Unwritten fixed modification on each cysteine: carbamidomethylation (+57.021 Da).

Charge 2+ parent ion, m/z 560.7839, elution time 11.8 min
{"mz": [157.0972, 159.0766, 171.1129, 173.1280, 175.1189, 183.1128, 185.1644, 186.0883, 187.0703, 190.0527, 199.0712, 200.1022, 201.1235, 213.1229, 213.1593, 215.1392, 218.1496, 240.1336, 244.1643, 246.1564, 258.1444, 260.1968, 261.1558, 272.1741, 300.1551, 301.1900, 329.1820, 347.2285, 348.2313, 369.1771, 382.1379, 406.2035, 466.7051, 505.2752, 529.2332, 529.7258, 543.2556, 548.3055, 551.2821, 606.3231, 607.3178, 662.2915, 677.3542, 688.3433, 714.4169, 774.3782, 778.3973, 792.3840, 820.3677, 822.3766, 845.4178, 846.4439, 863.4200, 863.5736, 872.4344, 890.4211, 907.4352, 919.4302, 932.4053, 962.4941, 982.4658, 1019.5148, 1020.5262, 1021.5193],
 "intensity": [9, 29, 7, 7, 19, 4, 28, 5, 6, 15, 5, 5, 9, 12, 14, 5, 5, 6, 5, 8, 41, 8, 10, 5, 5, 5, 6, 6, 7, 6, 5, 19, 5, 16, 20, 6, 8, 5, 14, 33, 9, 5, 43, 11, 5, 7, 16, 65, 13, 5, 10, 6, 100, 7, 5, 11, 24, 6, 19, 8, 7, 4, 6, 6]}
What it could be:
* TGVADATVGSSR, 99%
Modifications: none; Molecular formula: C44H77N15O19; Calculated monoisotopic mass: 1119.5520 Da; Precursor error: +1.1 ppm; Matched intensity: 54%; Cleavages seen: 9 of 11; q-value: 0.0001; Observed mass: 1119.553 Da
Fragment assignments:
y1: 175.1189
y4: 406.2035
y5: 505.2752
y6: 606.3231
y7: 677.3542
y8: 792.3840
y9: 863.4200
y10: 962.4941
y11: 1019.5148
b2: 159.0766
b3: 258.1444
b4: 329.1820
y8-18: 774.3782
y9-18: 845.4178
b3-18: 240.1336
internal GV: 157.0972
internal VA: 171.1129
internal TV-28: 173.1280
internal TV-18: 183.1128
internal AD: 187.0703
internal TV: 201.1235

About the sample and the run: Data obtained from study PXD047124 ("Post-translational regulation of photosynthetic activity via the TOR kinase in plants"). Material from Nicotiana benthamiana was analysed. The study asks how TOR kinase regulates the chloroplast ppGpp synthase RSH3. Proteomic runs in Nicotiana benthamiana leaves test proximity labelling of proteins by TurboID-LST8 against a TurboID-YFP control (with or without co-expressed RSH3-GFP, 30 min or 2 h biotin). They also map phosphosites on immunoprecipitated RSH3 N-terminal region-GFP after TOR inhibition with AZD-8055 or a mock control. Conditions of this sample: material: leaf; treatment: biotin labelling; extract: streptavidin enrichment of biotinylated proteins. The peptides come from proteins digested with trypsin. Run on Q Exactive, fragmented with HCD.